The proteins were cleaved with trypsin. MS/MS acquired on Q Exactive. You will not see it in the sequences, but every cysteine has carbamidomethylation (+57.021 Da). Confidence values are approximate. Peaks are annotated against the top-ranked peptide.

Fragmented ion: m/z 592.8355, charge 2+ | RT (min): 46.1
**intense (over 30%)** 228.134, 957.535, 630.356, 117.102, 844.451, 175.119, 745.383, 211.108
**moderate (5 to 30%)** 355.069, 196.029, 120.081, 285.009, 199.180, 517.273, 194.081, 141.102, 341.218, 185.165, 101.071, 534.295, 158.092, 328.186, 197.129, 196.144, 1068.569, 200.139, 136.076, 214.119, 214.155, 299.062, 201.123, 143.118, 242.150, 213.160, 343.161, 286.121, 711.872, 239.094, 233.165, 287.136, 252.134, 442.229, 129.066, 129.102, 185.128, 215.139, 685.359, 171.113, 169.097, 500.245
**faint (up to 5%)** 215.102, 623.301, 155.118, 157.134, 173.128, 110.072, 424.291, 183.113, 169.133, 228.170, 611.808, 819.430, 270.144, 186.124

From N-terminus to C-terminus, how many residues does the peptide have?
Residues: 10.

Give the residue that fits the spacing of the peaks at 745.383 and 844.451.
Subtraction gives 99.068, which matches the residue mass of valine (V) (99.068).

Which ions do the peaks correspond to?
y1 +R (175.119); y4 +NVE (517.273); y5 +I (630.356); y6 +D (745.383); y7 +V (844.451); y8 +I (957.535); b2 +VQ (228.134); b3 +I (341.218); y1-NH3 (158.092); y2-NH3 (287.136); y4-NH3 (500.245); y9-NH3 (1068.569); y9-H2O^2 (534.295); b2-NH3 (211.108); a2 (200.139); internal-IV-CO (185.165); internal-NV-CO (186.124); internal-IV (213.160); internal-NV (214.119); internal-QI-CO (214.155); internal-VD (215.102); internal-QI (242.150); internal-IVD (328.186); internal-DIN (343.161); internal-VDIN (442.229); imm(Q) (101.071)

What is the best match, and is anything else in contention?
VQIVDINVER (prob. 0.99)